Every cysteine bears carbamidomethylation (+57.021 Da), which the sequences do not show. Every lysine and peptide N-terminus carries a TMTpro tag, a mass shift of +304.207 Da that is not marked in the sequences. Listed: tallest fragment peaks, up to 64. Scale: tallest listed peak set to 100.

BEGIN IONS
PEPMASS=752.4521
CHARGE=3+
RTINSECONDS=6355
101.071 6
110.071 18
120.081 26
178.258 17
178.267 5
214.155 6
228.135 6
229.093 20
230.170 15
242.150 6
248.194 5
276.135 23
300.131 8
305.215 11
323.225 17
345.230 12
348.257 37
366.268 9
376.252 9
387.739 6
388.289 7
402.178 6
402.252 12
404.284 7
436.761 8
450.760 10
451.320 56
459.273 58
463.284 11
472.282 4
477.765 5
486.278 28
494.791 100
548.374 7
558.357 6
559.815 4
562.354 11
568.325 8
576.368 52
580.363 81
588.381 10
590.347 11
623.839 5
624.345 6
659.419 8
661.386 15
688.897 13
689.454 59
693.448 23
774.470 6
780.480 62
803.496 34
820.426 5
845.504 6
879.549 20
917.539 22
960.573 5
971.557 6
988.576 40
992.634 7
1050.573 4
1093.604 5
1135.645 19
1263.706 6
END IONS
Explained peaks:
m/z 451.320: y1 +K
m/z 580.363: y2 +E
m/z 693.448: y3 +I
m/z 780.480: y4 +S
m/z 879.549: y5 +V
m/z 992.634: y6 +L
m/z 376.252: b1 +A
m/z 463.284: b2 +S
m/z 576.368: b3 +L
m/z 689.454: b4 +I
m/z 803.496: b5 +N
m/z 917.539: b6 +N
m/z 988.576: b7 +A
m/z 1135.645: b8 +F
m/z 1263.706: b9 +Q
m/z 562.354: y2-H2O
m/z 661.386: y9-NH3^2+
m/z 558.357: b3-H2O
m/z 971.557: b7-NH3
m/z 348.257: a1
m/z 548.374: a3
m/z 214.155: internal-QL-CO
m/z 228.135: internal-IN
m/z 229.093: internal-NN
m/z 242.150: internal-QL
m/z 276.135: internal-FQ
m/z 300.131: internal-NNA
m/z 101.071: imm. Q
m/z 120.081: imm. F
m/z 305.215: intact tag
Best hit: ASLINNAFQLVSIEK
Match probability: 0.99
PTMs: only the fixed ones
Monoisotopic mass: 2254.3182 Da
Error: +7.2 ppm
Share of listed intensity explained: 61%
Backbone bonds with an ion: 14 of 14
Protein match: Endoplasmic reticulum aminopeptidase 1 (Erap1, Q9EQH2)
Residues the ladder does not order: none

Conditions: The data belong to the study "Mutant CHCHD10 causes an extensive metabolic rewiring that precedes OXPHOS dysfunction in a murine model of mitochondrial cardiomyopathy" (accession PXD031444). In terms of species, the sample is from Mus musculus. Peptides were generated by digestion with trypsin. Measured on Orbitrap Fusion Lumos (HCD).